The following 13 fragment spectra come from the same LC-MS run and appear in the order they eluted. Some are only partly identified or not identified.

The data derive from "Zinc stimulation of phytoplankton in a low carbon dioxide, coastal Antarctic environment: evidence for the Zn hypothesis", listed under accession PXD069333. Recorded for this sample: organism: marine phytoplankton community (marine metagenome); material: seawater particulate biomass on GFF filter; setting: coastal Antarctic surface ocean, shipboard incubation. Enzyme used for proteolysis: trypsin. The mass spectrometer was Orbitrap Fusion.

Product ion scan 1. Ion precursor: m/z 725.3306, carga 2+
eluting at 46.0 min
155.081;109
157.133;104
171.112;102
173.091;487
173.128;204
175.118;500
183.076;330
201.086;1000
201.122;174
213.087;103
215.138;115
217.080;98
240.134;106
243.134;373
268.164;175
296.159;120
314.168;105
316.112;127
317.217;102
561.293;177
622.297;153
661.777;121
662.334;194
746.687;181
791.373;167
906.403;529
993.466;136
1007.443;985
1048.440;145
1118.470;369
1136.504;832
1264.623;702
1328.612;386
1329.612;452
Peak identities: no ion series assigned
Proposed sequence: no reliable match

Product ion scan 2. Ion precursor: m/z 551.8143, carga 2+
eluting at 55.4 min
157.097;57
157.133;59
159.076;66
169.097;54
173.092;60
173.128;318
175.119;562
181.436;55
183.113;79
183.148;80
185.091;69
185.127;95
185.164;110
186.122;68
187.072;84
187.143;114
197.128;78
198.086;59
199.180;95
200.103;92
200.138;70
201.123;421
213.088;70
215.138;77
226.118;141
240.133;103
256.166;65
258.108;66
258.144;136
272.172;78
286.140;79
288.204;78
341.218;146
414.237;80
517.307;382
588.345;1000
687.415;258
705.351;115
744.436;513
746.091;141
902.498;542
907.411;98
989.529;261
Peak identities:
y2 +VR(me): 288.20
y5 +GAT: 517.31
y6 +A: 588.35
y7 +V: 687.42
y8 +G: 744.44
y10 +GT: 902.50
y11 +S: 989.53
b2 +LS: 201.12
b3 +G: 258.14
y9-H2O(2+): 414.24
b2-H2O: 183.11
b3-H2O: 240.13
a2: 173.13
int(GV): 157.10
int(GT): 159.08
int(AT): 173.09
int(AGA): 200.10
Proposed sequence: LSGTGVAGATVR(me) [0.75]; else something else [0.25]

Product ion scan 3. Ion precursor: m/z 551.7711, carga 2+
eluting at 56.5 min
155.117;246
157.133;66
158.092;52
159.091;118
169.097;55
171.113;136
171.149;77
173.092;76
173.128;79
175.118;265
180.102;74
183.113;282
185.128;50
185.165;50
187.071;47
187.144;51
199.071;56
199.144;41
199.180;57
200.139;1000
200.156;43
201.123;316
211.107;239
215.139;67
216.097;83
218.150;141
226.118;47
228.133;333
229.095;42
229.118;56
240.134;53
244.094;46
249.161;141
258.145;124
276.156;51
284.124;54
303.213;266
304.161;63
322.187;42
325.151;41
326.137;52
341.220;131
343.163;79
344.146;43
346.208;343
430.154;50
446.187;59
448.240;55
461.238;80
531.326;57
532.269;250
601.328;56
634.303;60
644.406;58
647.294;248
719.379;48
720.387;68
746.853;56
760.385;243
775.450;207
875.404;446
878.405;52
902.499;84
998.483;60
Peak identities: no ion series assigned
Proposed sequence: not identified

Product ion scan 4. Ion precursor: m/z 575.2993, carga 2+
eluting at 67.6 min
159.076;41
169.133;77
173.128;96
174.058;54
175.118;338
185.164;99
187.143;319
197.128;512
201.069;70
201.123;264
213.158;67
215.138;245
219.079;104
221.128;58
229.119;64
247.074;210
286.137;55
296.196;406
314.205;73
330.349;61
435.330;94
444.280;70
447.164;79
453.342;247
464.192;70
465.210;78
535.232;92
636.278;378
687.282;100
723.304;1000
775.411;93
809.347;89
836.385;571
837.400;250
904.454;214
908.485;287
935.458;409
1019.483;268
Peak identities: no ion series assigned
Proposed sequence: no confident match

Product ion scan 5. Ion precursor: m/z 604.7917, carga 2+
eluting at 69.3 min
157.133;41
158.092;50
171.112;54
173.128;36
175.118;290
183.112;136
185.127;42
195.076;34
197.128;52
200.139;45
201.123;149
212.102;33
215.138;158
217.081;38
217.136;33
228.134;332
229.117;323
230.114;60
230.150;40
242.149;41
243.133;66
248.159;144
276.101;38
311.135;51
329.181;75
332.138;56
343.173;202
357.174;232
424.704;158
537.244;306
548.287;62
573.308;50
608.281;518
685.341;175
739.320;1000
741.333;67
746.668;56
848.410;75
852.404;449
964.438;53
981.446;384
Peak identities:
y1 +R: 175.12
y4 +STC(pam): 537.24
y5 +A: 608.28
y6 +M: 739.32
y7 +I: 852.40
y8 +E: 981.45
b3 +GAV: 228.13
b4 +E: 357.17
y1-NH3: 158.09
y2-NH3: 332.14
a3: 200.14
a4: 329.18
int(AV): 171.11
int(VE-CO): 201.12
int(EI-CO): 215.14
int(VE): 229.12
int(EI): 243.13
int(TC(pam)): 276.10
Proposed sequence: GAVEIMASTC(pam)R [0.75]; else something else [0.25]

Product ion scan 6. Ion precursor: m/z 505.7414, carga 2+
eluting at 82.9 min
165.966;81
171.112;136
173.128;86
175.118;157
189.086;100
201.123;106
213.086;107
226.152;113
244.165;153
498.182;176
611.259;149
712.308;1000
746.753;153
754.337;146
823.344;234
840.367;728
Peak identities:
y4: 498.18
y5 +I: 611.26
y6 +T: 712.31
y7 +Q: 840.37
b2 +GL: 171.11
y7-NH3: 823.34
Proposed sequence: GLQTINVDE plus a sodium ion in place of a proton (+21.982 Da), site not determined [0.90]

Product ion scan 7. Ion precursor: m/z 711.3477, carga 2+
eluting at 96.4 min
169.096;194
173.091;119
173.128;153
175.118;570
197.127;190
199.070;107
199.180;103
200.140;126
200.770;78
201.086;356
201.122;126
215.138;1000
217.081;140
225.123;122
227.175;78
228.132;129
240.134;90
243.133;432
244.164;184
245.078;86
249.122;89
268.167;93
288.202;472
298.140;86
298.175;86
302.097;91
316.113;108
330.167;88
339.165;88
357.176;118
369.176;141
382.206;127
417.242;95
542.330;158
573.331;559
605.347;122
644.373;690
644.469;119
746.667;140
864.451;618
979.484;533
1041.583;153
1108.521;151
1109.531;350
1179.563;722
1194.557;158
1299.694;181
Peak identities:
y1 +R: 175.12
y3 +E(me)V: 417.24
y5 +GV: 573.33
y6 +A: 644.37
y8 +GY: 864.45
y9 +D: 979.48
y10 +E: 1108.52
y11 +A: 1179.56
b2 +EL: 243.13
b2-H2O: 225.12
a2: 215.14
int(AE-CO): 173.09
int(AE): 201.09
int(AGV): 228.13
int(EDG): 302.10
int(AED): 316.11
Proposed sequence: ELAEDGYAGVE(me)VR [0.65]; else something else [0.35]

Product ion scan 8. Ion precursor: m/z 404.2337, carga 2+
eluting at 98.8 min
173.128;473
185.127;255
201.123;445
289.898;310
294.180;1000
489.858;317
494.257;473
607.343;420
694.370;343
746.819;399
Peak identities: no ion series assigned
Proposed sequence: not identified

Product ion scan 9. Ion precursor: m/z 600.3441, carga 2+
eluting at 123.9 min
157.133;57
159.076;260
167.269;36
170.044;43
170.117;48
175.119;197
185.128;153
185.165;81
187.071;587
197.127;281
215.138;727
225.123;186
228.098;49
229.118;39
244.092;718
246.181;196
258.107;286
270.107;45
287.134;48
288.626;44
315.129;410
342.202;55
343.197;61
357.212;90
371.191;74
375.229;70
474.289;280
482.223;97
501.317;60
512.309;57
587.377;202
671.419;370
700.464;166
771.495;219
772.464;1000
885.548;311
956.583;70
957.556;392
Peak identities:
y1 +R: 175.12
y4 +NVL: 501.32
y6 +GI: 671.42
y7 +T: 772.46
y8 +I: 885.55
y9 +A: 956.58
b2 +DA: 187.07
b3 +G: 244.09
b4 +A: 315.13
a2: 159.08
a4: 287.13
int(AI-CO): 157.13
int(AI): 185.13
int(IT-H2O): 197.13
int(IT): 215.14
int(GAIT): 343.20
Proposed sequence: DAGAITGINVLR [0.75]; else something else [0.25]

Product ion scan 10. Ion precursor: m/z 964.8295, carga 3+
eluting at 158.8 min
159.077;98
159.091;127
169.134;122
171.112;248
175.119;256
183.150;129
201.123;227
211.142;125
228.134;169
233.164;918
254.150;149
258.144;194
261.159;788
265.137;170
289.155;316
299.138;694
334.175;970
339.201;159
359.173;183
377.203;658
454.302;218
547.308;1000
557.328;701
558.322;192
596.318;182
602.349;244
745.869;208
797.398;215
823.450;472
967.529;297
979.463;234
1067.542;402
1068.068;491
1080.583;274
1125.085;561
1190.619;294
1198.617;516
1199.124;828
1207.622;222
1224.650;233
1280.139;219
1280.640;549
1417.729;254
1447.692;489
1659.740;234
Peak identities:
y3 +TEK: 377.20
y5 +GI: 547.31
y7 +YI: 823.45
y10 +QQQ: 1207.62
y19(2+): 1125.09
y20(2+) +F: 1198.62
y21(2+) +Y: 1280.14
b2 +GL: 171.11
b3 +Y: 334.18
y2-H2O: 258.14
y10-NH3: 1190.62
int(PLQ): 339.20
y20(2+) 13C: 1199.12
y21(2+) 13C: 1280.64
Proposed sequence: GLYYFDNSYRPVPLQQQYIGITEK [0.90]
Calculated monoisotopic mass: 2891.4494 Da; Intensity explained: 42%; Order not shown by the fragments: G1-L2, D6-L14, Y18-I19, G20-I21, T22-K24

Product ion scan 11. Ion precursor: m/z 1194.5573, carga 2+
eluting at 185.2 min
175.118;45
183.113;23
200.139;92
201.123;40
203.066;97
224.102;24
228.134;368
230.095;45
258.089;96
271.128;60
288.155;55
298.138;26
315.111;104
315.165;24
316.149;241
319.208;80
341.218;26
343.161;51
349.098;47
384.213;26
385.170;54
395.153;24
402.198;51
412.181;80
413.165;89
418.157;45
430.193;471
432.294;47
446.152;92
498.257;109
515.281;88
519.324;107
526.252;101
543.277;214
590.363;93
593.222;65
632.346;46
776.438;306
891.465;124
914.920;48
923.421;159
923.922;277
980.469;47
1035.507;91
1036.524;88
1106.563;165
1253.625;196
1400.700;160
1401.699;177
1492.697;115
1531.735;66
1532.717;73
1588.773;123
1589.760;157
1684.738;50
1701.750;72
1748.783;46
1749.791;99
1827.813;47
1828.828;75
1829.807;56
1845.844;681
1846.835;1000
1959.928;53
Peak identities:
y8: 1035.51
y9 +A: 1106.56
y10 +F: 1253.63
y11 +F: 1400.70
y12 +M: 1531.74
y13 +G: 1588.77
y14 +C(cam): 1748.78
y15 +P: 1845.84
y15(2+): 923.42
b2 +SD: 203.07
b3 +I: 316.15
b4 +N: 430.19
b5 +L: 543.28
y15-H2O: 1827.81
y15-NH3: 1828.83
y15-NH3(2+): 914.92
b3-H2O: 298.14
b4-H2O: 412.18
b4-NH3: 413.17
b5-NH3: 526.25
a3: 288.16
a4: 402.20
a5: 515.28
int(SL-H2O): 183.11
int(IN-CO): 200.14
int(SL): 201.12
int(IN): 228.13
int(PC(cam)-CO): 230.10
int(PC(cam)): 258.09
int(PC(cam)G): 315.11
int(INL): 341.22
int(DIN): 343.16
int(C(cam)GM): 349.10
int(PC(cam)GM): 446.15
int(PC(cam)GMF): 593.22
y15(2+) 13C: 923.92
y11 13C: 1401.70
y15 13C: 1846.84
Proposed sequence: SDINLPC(cam)GMFFAQDW(diox)ASLRK [0.65]; else something else [0.35]

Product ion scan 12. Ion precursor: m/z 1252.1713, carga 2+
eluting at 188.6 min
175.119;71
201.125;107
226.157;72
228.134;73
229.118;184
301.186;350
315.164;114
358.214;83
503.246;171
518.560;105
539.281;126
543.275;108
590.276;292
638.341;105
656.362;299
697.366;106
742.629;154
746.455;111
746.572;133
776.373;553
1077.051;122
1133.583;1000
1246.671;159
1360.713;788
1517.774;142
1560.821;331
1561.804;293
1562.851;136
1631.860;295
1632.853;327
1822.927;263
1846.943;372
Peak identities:
y3 +GPK: 301.19
y5 +SD: 503.25
y6 +S: 590.28
y8 +SV: 776.37
y11 +PFI: 1133.58
y12 +L: 1246.67
y13 +N: 1360.71
y15 +SI: 1560.82
y16 +A: 1631.86
y18 +SQ: 1846.94
b2 +VE: 229.12
b5 +LSN: 543.28
b6 +L: 656.36
y2-H2O: 226.16
b6-H2O: 638.34
a2: 201.13
int(NL): 228.13
int(LSN): 315.16
int(LPF): 358.21
y16 13C: 1632.85
Proposed sequence: VELSNLSQASINLPFISVSSDGPK with an M+1 precursor [0.90]
Calculated monoisotopic mass: 2501.3013 Da; Intensity explained: 77%; Order not shown by the fragments: V1-E2, L3-N5, S7-Q8, S10-I11, P14-I16, S17-V18, S20-D21, G22-K24

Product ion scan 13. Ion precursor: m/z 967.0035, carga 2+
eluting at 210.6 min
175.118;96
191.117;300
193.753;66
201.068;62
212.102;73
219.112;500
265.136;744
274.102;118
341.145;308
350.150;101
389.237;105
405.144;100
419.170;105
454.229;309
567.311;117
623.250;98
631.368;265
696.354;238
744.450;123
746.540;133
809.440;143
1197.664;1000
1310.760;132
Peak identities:
y3 +LEK: 389.24
y5 +EL: 631.37
y6 +I: 744.45
y10: 1197.66
y11 +L: 1310.76
b2 +AF: 219.11
b3 +M: 350.15
b6 +SAD: 623.25
b4-H2O: 419.17
a2: 191.12
int(PN): 212.10
int(SAD): 274.10
int(PNE): 341.15
int(MSAD): 405.14
int(LPNE): 454.23
int(PNELI): 567.31
int(PNELIE): 696.35
Proposed sequence: AFMSADLPNELIELLEK [0.80]; else AFM(ox)AADLPNELIELLEK [0.10]